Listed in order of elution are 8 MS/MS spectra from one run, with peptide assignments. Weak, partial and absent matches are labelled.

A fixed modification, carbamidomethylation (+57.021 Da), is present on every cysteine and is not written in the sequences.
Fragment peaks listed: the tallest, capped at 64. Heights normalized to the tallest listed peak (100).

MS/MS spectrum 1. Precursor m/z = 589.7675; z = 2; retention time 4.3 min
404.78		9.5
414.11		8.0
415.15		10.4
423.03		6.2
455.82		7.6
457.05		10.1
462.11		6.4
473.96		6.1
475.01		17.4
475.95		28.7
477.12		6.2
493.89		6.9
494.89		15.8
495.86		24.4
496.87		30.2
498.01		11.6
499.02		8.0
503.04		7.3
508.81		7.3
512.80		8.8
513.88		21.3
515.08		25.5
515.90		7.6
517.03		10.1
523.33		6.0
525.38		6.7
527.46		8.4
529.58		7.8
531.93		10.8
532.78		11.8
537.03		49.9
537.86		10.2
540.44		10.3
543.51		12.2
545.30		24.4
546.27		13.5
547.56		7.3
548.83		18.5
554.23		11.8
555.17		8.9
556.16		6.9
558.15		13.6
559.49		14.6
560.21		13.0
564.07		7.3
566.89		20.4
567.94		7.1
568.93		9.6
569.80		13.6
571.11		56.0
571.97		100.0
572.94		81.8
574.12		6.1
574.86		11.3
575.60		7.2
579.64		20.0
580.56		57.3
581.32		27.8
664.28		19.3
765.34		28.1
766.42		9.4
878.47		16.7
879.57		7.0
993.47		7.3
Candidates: {"NADLTGDETSR": "confident"}
PTMs: none; Formula: C45H75N15O22; Share of listed intensity explained: 19%; Protein: YEATS domain-containing protein 2 (Yeats2, Q3TUF7); Order taken from the database: G6-R11
Peak labels:
404.78		9.5 <?>
414.11		8.0 <b4>
415.15		10.4 <?>
423.03		6.2 <?>
455.82		7.6 <?>
457.05		10.1 <?>
462.11		6.4 <?>
473.96		6.1 <?>
475.01		17.4 <?>
475.95		28.7 <?>
477.12		6.2 <?>
493.89		6.9 <?>
494.89		15.8 <?>
495.86		24.4 <?>
496.87		30.2 <?>
498.01		11.6 <?>
499.02		8.0 <?>
503.04		7.3 <?>
508.81		7.3 <?>
512.80		8.8 <?>
513.88		21.3 <?>
515.08		25.5 <b5>
515.90		7.6 <b5 iso1>
517.03		10.1 <?>
523.33		6.0 <?>
525.38		6.7 <?>
527.46		8.4 <?>
529.58		7.8 <?>
531.93		10.8 <?>
532.78		11.8 <y10++>
537.03		49.9 <?>
537.86		10.2 <?>
540.44		10.3 <?>
543.51		12.2 <?>
545.30		24.4 <?>
546.27		13.5 <?>
547.56		7.3 <?>
548.83		18.5 <?>
554.23		11.8 <b6-H2O>
555.17		8.9 <?>
556.16		6.9 <?>
558.15		13.6 <?>
559.49		14.6 <?>
560.21		13.0 <?>
564.07		7.3 <?>
566.89		20.4 <?>
567.94		7.1 <?>
568.93		9.6 <?>
569.80		13.6 <?>
571.11		56.0 <?>
571.97		100.0 <?>
572.94		81.8 <?>
574.12		6.1 <?>
574.86		11.3 <?>
575.60		7.2 <?>
579.64		20.0 <?>
580.56		57.3 <precursor-H2O++>
581.32		27.8 <?>
664.28		19.3 <y6>
765.34		28.1 <y7>
766.42		9.4 <y7 iso1>
878.47		16.7 <y8>
879.57		7.0 <y8 iso1>
993.47		7.3 <y9>

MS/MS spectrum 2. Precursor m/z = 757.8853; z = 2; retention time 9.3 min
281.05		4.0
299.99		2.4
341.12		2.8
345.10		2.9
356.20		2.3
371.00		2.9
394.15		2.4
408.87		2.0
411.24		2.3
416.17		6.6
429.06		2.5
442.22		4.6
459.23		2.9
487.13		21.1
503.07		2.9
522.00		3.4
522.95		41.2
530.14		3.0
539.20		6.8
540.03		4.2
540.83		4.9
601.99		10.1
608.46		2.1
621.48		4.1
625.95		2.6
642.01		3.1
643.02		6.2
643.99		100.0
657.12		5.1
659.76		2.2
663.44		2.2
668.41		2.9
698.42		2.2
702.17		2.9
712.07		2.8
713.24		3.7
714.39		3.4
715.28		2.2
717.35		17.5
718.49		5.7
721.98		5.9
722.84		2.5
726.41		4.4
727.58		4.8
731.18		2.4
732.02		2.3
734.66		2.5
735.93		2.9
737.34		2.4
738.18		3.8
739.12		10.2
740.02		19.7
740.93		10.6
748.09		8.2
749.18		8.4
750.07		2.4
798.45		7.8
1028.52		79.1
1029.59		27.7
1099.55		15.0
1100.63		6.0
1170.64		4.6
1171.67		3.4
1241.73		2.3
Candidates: {"AMAAAAPDVPLSTSGR": "confident"}
PTMs: none; Formula: C63H107N19O22S; Share of listed intensity explained: 37%; Protein: PH domain leucine-rich repeat-containing protein phosphatase 1 (Phlpp1, Q8CHE4); Order taken from the database: A1-A3, P7-V9, P10-R16
Peak labels:
281.05		4.0 <?>
299.99		2.4 <?>
341.12		2.8 <?>
345.10		2.9 <b4>
356.20		2.3 <?>
371.00		2.9 <?>
394.15		2.4 <?>
408.87		2.0 <?>
411.24		2.3 <?>
416.17		6.6 <b5>
429.06		2.5 <?>
442.22		4.6 <?>
459.23		2.9 <a6>
487.13		21.1 <b6>
503.07		2.9 <?>
522.00		3.4 <?>
522.95		41.2 <?>
530.14		3.0 <?>
539.20		6.8 <?>
540.03		4.2 <?>
540.83		4.9 <?>
601.99		10.1 <?>
608.46		2.1 <?>
621.48		4.1 <?>
625.95		2.6 <?>
642.01		3.1 <?>
643.02		6.2 <?>
643.99		100.0 <?>
657.12		5.1 <?>
659.76		2.2 <?>
663.44		2.2 <?>
668.41		2.9 <?>
698.42		2.2 <?>
702.17		2.9 <?>
712.07		2.8 <?>
713.24		3.7 <?>
714.39		3.4 <?>
715.28		2.2 <?>
717.35		17.5 <y7>
718.49		5.7 <y7 iso1>
721.98		5.9 <?>
722.84		2.5 <?>
726.41		4.4 <?>
727.58		4.8 <?>
731.18		2.4 <?>
732.02		2.3 <?>
734.66		2.5 <?>
735.93		2.9 <?>
737.34		2.4 <?>
738.18		3.8 <?>
739.12		10.2 <?>
740.02		19.7 <?>
740.93		10.6 <?>
748.09		8.2 <?>
749.18		8.4 <precursor-H2O++>
750.07		2.4 <?>
798.45		7.8 <?>
1028.52		79.1 <y10>
1029.59		27.7 <y10 iso1>
1099.55		15.0 <y11>
1100.63		6.0 <y11 iso1>
1170.64		4.6 <y12>
1171.67		3.4 <y12 iso1>
1241.73		2.3 <y13>

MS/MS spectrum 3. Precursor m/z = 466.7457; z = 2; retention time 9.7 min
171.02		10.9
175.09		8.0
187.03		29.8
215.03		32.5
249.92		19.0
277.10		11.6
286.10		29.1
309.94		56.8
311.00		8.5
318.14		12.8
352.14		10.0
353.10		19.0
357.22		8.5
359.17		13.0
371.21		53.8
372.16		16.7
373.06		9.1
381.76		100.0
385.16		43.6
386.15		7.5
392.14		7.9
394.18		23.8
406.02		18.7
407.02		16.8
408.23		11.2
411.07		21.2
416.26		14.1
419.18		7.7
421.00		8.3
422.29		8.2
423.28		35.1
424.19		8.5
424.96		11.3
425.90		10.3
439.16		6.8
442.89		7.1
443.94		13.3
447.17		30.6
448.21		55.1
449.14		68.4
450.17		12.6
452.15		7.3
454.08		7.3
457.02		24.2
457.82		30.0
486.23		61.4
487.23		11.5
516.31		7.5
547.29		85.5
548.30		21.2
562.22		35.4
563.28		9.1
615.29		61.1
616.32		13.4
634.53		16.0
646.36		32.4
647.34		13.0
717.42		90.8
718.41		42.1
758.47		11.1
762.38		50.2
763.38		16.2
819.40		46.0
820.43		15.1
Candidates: {"LGFEDPVR": "confident"}
PTMs: none; Formula: C42H65N11O13; Share of listed intensity explained: 37%; Protein: PH domain leucine-rich repeat-containing protein phosphatase 2 (Phlpp2, Q8BXA7); Order taken from the database: P6-V7
Peak labels:
171.02		10.9 <b2>
175.09		8.0 <y1>
187.03		29.8 <?>
215.03		32.5 <?>
249.92		19.0 <?>
277.10		11.6 <?>
286.10		29.1 <?>
309.94		56.8 <?>
311.00		8.5 <?>
318.14		12.8 <b3>
352.14		10.0 <?>
353.10		19.0 <?>
357.22		8.5 <?>
359.17		13.0 <?>
371.21		53.8 <y3>
372.16		16.7 <y3 iso1>
373.06		9.1 <?>
381.76		100.0 <y6++>
385.16		43.6 <?>
386.15		7.5 <?>
392.14		7.9 <?>
394.18		23.8 <?>
406.02		18.7 <?>
407.02		16.8 <?>
408.23		11.2 <?>
411.07		21.2 <?>
416.26		14.1 <?>
419.18		7.7 <a4>
421.00		8.3 <?>
422.29		8.2 <?>
423.28		35.1 <?>
424.19		8.5 <?>
424.96		11.3 <?>
425.90		10.3 <?>
439.16		6.8 <?>
442.89		7.1 <?>
443.94		13.3 <?>
447.17		30.6 <b4>
448.21		55.1 <?>
449.14		68.4 <?>
450.17		12.6 <?>
452.15		7.3 <?>
454.08		7.3 <?>
457.02		24.2 <?>
457.82		30.0 <precursor-H2O++>
486.23		61.4 <y4>
487.23		11.5 <y4 iso1>
516.31		7.5 <?>
547.29		85.5 <?>
548.30		21.2 <?>
562.22		35.4 <b5>
563.28		9.1 <b5 iso1>
615.29		61.1 <y5>
616.32		13.4 <y5 iso1>
634.53		16.0 <?>
646.36		32.4 <?>
647.34		13.0 <?>
717.42		90.8 <?>
718.41		42.1 <?>
758.47		11.1 <b7>
762.38		50.2 <y6>
763.38		16.2 <y6 iso1>
819.40		46.0 <y7>
820.43		15.1 <y7 iso1>

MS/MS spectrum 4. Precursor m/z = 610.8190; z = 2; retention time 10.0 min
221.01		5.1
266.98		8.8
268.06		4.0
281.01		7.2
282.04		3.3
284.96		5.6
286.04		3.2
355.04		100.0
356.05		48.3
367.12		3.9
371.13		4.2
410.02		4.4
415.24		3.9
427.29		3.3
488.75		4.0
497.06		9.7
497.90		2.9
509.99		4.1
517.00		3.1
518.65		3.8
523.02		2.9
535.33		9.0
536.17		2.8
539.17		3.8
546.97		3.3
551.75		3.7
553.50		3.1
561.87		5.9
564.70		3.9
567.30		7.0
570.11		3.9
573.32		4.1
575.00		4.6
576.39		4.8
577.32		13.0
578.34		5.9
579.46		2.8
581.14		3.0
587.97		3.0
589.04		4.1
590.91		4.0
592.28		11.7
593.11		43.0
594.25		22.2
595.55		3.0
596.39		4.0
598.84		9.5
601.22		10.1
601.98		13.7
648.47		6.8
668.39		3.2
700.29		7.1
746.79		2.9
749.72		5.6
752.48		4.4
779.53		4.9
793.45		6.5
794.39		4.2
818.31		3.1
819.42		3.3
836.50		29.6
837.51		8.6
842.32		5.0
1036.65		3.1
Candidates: {"SPSIGMLSTATR": "probable"}
PTMs: none; Formula: C50H89N15O18S; Share of listed intensity explained: 17%; Protein: Genetic suppressor element 1 (Gse1, Q3U3C9); Order taken from the database: S1-P2, S3-I4, S8-R12
Peak labels:
221.01		5.1 <?>
266.98		8.8 <?>
268.06		4.0 <?>
281.01		7.2 <?>
282.04		3.3 <?>
284.96		5.6 <?>
286.04		3.2 <?>
355.04		100.0 <?>
356.05		48.3 <?>
367.12		3.9 <b4-H2O>
371.13		4.2 <?>
410.02		4.4 <?>
415.24		3.9 <?>
427.29		3.3 <?>
488.75		4.0 <?>
497.06		9.7 <?>
497.90		2.9 <?>
509.99		4.1 <?>
517.00		3.1 <?>
518.65		3.8 <?>
523.02		2.9 <?>
535.33		9.0 <y5>
536.17		2.8 <y5 iso1>
539.17		3.8 <?>
546.97		3.3 <?>
551.75		3.7 <?>
553.50		3.1 <?>
561.87		5.9 <?>
564.70		3.9 <?>
567.30		7.0 <?>
570.11		3.9 <?>
573.32		4.1 <b6>
575.00		4.6 <?>
576.39		4.8 <?>
577.32		13.0 <?>
578.34		5.9 <?>
579.46		2.8 <?>
581.14		3.0 <?>
587.97		3.0 <?>
589.04		4.1 <?>
590.91		4.0 <?>
592.28		11.7 <?>
593.11		43.0 <?>
594.25		22.2 <?>
595.55		3.0 <?>
596.39		4.0 <?>
598.84		9.5 <?>
601.22		10.1 <?>
601.98		13.7 <precursor-H2O++>
648.47		6.8 <y6>
668.39		3.2 <b7-H2O>
700.29		7.1 <?>
746.79		2.9 <?>
749.72		5.6 <?>
752.48		4.4 <?>
779.53		4.9 <y7>
793.45		6.5 <?>
794.39		4.2 <?>
818.31		3.1 <?>
819.42		3.3 <y8-NH3>
836.50		29.6 <y8>
837.51		8.6 <y8 iso1>
842.32		5.0 <?>
1036.65		3.1 <y10>

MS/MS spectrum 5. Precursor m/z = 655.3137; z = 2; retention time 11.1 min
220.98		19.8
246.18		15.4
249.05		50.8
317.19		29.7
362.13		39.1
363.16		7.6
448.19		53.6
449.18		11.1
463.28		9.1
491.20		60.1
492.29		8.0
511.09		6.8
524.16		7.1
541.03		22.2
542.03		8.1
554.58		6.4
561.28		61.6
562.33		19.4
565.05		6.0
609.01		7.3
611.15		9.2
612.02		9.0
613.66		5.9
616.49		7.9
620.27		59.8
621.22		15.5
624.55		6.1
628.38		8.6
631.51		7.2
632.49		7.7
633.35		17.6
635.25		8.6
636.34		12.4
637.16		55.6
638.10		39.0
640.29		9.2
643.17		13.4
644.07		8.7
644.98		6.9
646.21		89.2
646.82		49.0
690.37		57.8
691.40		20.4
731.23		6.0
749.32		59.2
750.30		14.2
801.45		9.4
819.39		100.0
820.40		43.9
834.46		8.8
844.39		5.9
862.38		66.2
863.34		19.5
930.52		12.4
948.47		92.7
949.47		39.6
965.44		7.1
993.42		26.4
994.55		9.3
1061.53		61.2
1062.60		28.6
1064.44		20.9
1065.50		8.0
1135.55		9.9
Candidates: {"[-17.0265]-QHLEEELMAAR": "confident"}
PTMs: cyclisation to pyroglutamate on the N-terminus; Formula: C55H88N16O19S; Share of listed intensity explained: 78%; Protein: Protein WWC2 (Wwc2, Q6NXJ0); Order taken from the database: Q1-H2
Peak labels:
220.98		19.8 <a2>
246.18		15.4 <y2>
249.05		50.8 <b2>
317.19		29.7 <y3>
362.13		39.1 <b3>
363.16		7.6 <b3 iso1>
448.19		53.6 <y4>
449.18		11.1 <y4 iso1>
463.28		9.1 <a4>
491.20		60.1 <b4>
492.29		8.0 <b4 iso1>
511.09		6.8 <?>
524.16		7.1 <?>
541.03		22.2 <?>
542.03		8.1 <?>
554.58		6.4 <?>
561.28		61.6 <y5>
562.33		19.4 <y5 iso1>
565.05		6.0 <?>
609.01		7.3 <?>
611.15		9.2 <?>
612.02		9.0 <?>
613.66		5.9 <?>
616.49		7.9 <?>
620.27		59.8 <b5>
621.22		15.5 <b5 iso1>
624.55		6.1 <?>
628.38		8.6 <?>
631.51		7.2 <?>
632.49		7.7 <?>
633.35		17.6 <?>
635.25		8.6 <?>
636.34		12.4 <?>
637.16		55.6 <?>
638.10		39.0 <?>
640.29		9.2 <?>
643.17		13.4 <?>
644.07		8.7 <?>
644.98		6.9 <?>
646.21		89.2 <precursor-H2O++>
646.82		49.0 <?>
690.37		57.8 <y6>
691.40		20.4 <y6 iso1>
731.23		6.0 <b6-H2O>
749.32		59.2 <b6>
750.30		14.2 <b6 iso1>
801.45		9.4 <y7-H2O>
819.39		100.0 <y7>
820.40		43.9 <y7 iso1>
834.46		8.8 <?>
844.39		5.9 <b7-H2O>
862.38		66.2 <b7>
863.34		19.5 <b7 iso1>
930.52		12.4 <y8-H2O>
948.47		92.7 <y8>
949.47		39.6 <y8 iso1>
965.44		7.1 <a8>
993.42		26.4 <b8>
994.55		9.3 <b8 iso1>
1061.53		61.2 <y9>
1062.60		28.6 <y9 iso1>
1064.44		20.9 <b9>
1065.50		8.0 <b9 iso1>
1135.55		9.9 <b10>

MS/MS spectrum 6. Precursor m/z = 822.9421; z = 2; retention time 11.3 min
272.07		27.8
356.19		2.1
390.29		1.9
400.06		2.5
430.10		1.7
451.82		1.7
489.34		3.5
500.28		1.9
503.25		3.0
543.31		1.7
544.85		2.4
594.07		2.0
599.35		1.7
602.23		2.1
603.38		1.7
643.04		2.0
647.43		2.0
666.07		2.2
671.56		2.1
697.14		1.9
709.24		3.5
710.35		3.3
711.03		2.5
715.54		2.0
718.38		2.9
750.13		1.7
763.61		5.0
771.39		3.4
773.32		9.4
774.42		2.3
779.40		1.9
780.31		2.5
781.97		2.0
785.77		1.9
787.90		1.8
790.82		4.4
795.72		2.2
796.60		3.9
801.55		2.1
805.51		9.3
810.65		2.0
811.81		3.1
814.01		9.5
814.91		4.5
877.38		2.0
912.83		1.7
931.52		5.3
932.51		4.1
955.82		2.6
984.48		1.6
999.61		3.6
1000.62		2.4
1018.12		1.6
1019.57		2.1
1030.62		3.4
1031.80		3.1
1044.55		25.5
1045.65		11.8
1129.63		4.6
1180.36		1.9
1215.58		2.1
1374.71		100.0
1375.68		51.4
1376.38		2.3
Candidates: {"QCQVVVSEATIVGVR": "probable"}
PTMs: only the fixed ones; Formula: C69H121N21O23S; Share of listed intensity explained: 19%; Protein: Breakpoint cluster region protein (Bcr, Q6PAJ1); Order taken from the database: Q1-V4, E8-T10, V12-R15
Peak labels:
272.07		27.8 <b2-NH3>
356.19		2.1 <?>
390.29		1.9 <?>
400.06		2.5 <b3-NH3>
430.10		1.7 <?>
451.82		1.7 <?>
489.34		3.5 <?>
500.28		1.9 <?>
503.25		3.0 <?>
543.31		1.7 <y5>
544.85		2.4 <?>
594.07		2.0 <?>
599.35		1.7 <?>
602.23		2.1 <?>
603.38		1.7 <?>
643.04		2.0 <?>
647.43		2.0 <?>
666.07		2.2 <?>
671.56		2.1 <?>
697.14		1.9 <?>
709.24		3.5 <?>
710.35		3.3 <?>
711.03		2.5 <?>
715.54		2.0 <?>
718.38		2.9 <?>
750.13		1.7 <?>
763.61		5.0 <?>
771.39		3.4 <?>
773.32		9.4 <a7>
774.42		2.3 <?>
779.40		1.9 <?>
780.31		2.5 <?>
781.97		2.0 <?>
785.77		1.9 <?>
787.90		1.8 <?>
790.82		4.4 <?>
795.72		2.2 <?>
796.60		3.9 <?>
801.55		2.1 <b7>
805.51		9.3 <?>
810.65		2.0 <?>
811.81		3.1 <?>
814.01		9.5 <precursor-H2O++>
814.91		4.5 <?>
877.38		2.0 <?>
912.83		1.7 <?>
931.52		5.3 <y9>
932.51		4.1 <y9 iso1>
955.82		2.6 <?>
984.48		1.6 <?>
999.61		3.6 <?>
1000.62		2.4 <?>
1018.12		1.6 <?>
1019.57		2.1 <?>
1030.62		3.4 <y10>
1031.80		3.1 <?>
1044.55		25.5 <?>
1045.65		11.8 <?>
1129.63		4.6 <y11>
1180.36		1.9 <?>
1215.58		2.1 <b11>
1374.71		100.0 <?>
1375.68		51.4 <?>
1376.38		2.3 <?>

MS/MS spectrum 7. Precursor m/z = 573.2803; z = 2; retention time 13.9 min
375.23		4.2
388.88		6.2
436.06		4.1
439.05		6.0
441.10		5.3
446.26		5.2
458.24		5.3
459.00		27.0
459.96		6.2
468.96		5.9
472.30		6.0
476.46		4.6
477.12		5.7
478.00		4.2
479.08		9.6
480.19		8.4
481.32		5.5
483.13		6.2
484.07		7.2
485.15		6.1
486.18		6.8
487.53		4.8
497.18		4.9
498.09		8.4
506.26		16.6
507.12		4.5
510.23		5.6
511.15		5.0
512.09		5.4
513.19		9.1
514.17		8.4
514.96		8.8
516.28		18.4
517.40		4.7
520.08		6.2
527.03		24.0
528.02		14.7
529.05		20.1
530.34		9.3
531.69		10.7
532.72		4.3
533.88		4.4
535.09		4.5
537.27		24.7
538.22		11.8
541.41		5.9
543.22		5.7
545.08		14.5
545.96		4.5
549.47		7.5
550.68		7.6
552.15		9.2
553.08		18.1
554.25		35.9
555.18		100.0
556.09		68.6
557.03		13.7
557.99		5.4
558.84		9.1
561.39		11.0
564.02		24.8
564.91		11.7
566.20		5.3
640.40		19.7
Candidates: {"MNIPALSADDV": "possible"}
Peak labels:
375.23		4.2 <?>
388.88		6.2 <?>
436.06		4.1 <?>
439.05		6.0 <?>
441.10		5.3 <?>
446.26		5.2 <?>
458.24		5.3 <?>
459.00		27.0 <?>
459.96		6.2 <?>
468.96		5.9 <?>
472.30		6.0 <?>
476.46		4.6 <?>
477.12		5.7 <?>
478.00		4.2 <?>
479.08		9.6 <?>
480.19		8.4 <?>
481.32		5.5 <?>
483.13		6.2 <?>
484.07		7.2 <?>
485.15		6.1 <?>
486.18		6.8 <?>
487.53		4.8 <?>
497.18		4.9 <?>
498.09		8.4 <?>
506.26		16.6 <y5>
507.12		4.5 <y5 iso1>
510.23		5.6 <?>
511.15		5.0 <?>
512.09		5.4 <?>
513.19		9.1 <?>
514.17		8.4 <?>
514.96		8.8 <?>
516.28		18.4 <?>
517.40		4.7 <?>
520.08		6.2 <?>
527.03		24.0 <?>
528.02		14.7 <?>
529.05		20.1 <?>
530.34		9.3 <?>
531.69		10.7 <?>
532.72		4.3 <?>
533.88		4.4 <?>
535.09		4.5 <?>
537.27		24.7 <?>
538.22		11.8 <?>
541.41		5.9 <?>
543.22		5.7 <?>
545.08		14.5 <?>
545.96		4.5 <?>
549.47		7.5 <?>
550.68		7.6 <?>
552.15		9.2 <?>
553.08		18.1 <?>
554.25		35.9 <?>
555.18		100.0 <?>
556.09		68.6 <?>
557.03		13.7 <?>
557.99		5.4 <?>
558.84		9.1 <?>
561.39		11.0 <?>
564.02		24.8 <?>
564.91		11.7 <?>
566.20		5.3 <?>
640.40		19.7 <b6>

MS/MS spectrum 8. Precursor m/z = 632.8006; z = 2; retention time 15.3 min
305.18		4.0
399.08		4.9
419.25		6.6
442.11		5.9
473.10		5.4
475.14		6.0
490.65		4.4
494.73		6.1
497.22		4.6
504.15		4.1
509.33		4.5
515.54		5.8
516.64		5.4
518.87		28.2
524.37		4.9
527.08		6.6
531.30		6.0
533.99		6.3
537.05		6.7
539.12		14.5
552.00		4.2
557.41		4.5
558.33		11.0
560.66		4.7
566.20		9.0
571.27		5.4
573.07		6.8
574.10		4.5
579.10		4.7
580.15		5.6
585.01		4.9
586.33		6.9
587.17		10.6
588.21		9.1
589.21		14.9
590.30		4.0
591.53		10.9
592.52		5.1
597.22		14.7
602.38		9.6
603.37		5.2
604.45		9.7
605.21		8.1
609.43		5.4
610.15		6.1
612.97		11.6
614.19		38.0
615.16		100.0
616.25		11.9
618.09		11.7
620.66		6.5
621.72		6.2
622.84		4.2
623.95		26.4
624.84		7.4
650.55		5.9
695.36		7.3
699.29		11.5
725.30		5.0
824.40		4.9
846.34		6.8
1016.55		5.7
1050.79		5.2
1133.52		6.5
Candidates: {"TEPLEEFDTAL": "probable"}
PTMs: none; Formula: C56H85N11O22; Share of listed intensity explained: 14%; Protein: PH domain leucine-rich repeat-containing protein phosphatase 2 (Phlpp2, Q8BXA7); Order taken from the database: T1-L4, D8-A10
Peak labels:
305.18		4.0 <?>
399.08		4.9 <?>
419.25		6.6 <y4>
442.11		5.9 <?>
473.10		5.4 <?>
475.14		6.0 <?>
490.65		4.4 <?>
494.73		6.1 <?>
497.22		4.6 <?>
504.15		4.1 <?>
509.33		4.5 <?>
515.54		5.8 <?>
516.64		5.4 <?>
518.87		28.2 <?>
524.37		4.9 <?>
527.08		6.6 <?>
531.30		6.0 <?>
533.99		6.3 <?>
537.05		6.7 <?>
539.12		14.5 <?>
552.00		4.2 <?>
557.41		4.5 <?>
558.33		11.0 <?>
560.66		4.7 <?>
566.20		9.0 <y5>
571.27		5.4 <?>
573.07		6.8 <?>
574.10		4.5 <?>
579.10		4.7 <?>
580.15		5.6 <?>
585.01		4.9 <?>
586.33		6.9 <?>
587.17		10.6 <?>
588.21		9.1 <?>
589.21		14.9 <?>
590.30		4.0 <?>
591.53		10.9 <?>
592.52		5.1 <?>
597.22		14.7 <?>
602.38		9.6 <?>
603.37		5.2 <?>
604.45		9.7 <?>
605.21		8.1 <?>
609.43		5.4 <?>
610.15		6.1 <?>
612.97		11.6 <?>
614.19		38.0 <?>
615.16		100.0 <?>
616.25		11.9 <?>
618.09		11.7 <?>
620.66		6.5 <?>
621.72		6.2 <?>
622.84		4.2 <?>
623.95		26.4 <precursor-H2O++>
624.84		7.4 <?>
650.55		5.9 <?>
695.36		7.3 <y6>
699.29		11.5 <b6>
725.30		5.0 <?>
824.40		4.9 <y7>
846.34		6.8 <b7>
1016.55		5.7 <y9-H2O>
1050.79		5.2 <?>
1133.52		6.5 <b10>

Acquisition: organism=Mus musculus. Recorded for this sample: strain: Neuro2a; material: cells; treatment: biotin; extract: streptavidin pull-down, SDS-PAGE gel slice, in-gel trypsin digest; method: nanoLC C18, LTQ-Orbitrap Velos Pro, data-dependent CID. Proteolysis: trypsin. Low-resolution MS/MS; allow 0.5 m/z on fragment masses.